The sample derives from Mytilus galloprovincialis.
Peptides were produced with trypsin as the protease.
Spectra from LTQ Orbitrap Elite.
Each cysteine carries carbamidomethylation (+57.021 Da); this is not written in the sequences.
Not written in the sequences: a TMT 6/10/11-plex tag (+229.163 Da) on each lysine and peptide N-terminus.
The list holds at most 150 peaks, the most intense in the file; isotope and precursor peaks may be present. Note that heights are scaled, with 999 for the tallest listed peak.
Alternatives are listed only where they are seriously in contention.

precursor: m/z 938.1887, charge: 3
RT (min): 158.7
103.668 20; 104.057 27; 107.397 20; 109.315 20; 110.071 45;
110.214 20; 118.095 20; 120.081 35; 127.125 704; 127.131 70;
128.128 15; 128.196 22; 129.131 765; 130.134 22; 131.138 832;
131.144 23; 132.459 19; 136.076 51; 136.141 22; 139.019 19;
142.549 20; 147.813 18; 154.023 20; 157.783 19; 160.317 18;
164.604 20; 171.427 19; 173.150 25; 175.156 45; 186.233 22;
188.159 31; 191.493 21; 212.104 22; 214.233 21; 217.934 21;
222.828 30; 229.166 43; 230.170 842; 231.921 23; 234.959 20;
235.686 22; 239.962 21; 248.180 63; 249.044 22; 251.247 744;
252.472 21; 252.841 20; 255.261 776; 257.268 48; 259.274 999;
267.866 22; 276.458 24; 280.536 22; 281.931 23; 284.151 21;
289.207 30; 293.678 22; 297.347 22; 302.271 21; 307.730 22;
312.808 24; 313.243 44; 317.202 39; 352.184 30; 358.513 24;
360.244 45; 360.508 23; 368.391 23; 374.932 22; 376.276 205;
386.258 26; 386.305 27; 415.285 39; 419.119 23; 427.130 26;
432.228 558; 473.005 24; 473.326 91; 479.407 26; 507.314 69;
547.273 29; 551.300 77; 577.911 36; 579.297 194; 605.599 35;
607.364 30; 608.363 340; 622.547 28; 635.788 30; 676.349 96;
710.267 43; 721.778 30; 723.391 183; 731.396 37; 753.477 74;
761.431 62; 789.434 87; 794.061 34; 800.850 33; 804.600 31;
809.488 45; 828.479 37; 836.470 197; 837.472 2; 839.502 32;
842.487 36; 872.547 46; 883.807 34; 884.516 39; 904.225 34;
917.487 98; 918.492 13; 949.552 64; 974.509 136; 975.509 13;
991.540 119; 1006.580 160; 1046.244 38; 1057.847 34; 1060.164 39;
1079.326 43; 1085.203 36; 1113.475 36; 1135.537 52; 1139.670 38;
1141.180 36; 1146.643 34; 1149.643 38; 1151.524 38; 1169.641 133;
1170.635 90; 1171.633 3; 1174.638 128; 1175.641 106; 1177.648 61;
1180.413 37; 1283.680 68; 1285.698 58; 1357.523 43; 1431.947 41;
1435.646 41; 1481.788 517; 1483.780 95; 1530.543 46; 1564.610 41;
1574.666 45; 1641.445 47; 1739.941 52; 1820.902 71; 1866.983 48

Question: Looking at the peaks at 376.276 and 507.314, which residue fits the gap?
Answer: A difference of 131.038 is observed; it matches methionine (M), residue mass 131.040.

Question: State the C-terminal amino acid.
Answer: Lysine, K.

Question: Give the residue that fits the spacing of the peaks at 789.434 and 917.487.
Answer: A residue mass of 128.059, that of glutamine (Q), matches the observed gap of 128.053.

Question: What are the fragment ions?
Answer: 376.276 [y1 +K]; 507.314 [y2 +M]; 608.363 [y3 +T]; 723.391 [y4 +D]; 836.470 [y5 +L]; 949.552 [y6 +L]; 1006.580 [y7 +G]; 1169.641 [y8 +Y]; 1283.680 [y9 +N]; 1481.788 [y11 +PT]; 317.202 [b1 +S]; 432.228 [b2 +D]; 579.297 [b3 +F]; 676.349 [b4 +P]; 789.434 [b5 +L]; 917.487 [b6 +Q]; 974.509 [b7 +G]; 289.207 [a1]; 551.300 [a3]; 753.477 [internal PLQGK]; 120.081 [F immonium]; 136.076 [Y immonium]; 230.170 [intact tag]; 127.125 [tag reporter]; 127.131 [tag reporter]; 128.128 [tag reporter]; 129.131 [tag reporter]; 130.134 [tag reporter]; 131.138 [tag reporter]; 131.144 [tag reporter]; 837.472 [y5 isotope]; 918.492 [b6 isotope]; 975.509 [b7 isotope]; 1170.635 [y8 isotope]; 1171.633 [y8 2nd isotope]

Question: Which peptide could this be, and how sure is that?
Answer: SDFPLQGKPTNYGLLDTMK
Confidence: very strong, 99%

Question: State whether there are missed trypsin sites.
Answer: No missed sites.

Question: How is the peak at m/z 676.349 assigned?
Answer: It is b4 at m/z 676.349: the first 4 residues (SDFP), charge 1+.

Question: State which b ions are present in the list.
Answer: b1, b2, b3, b4, b5, b6 and b7.

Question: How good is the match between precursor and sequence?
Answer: The mass error is -0.2 ppm, as the calculated m/z is 938.1889.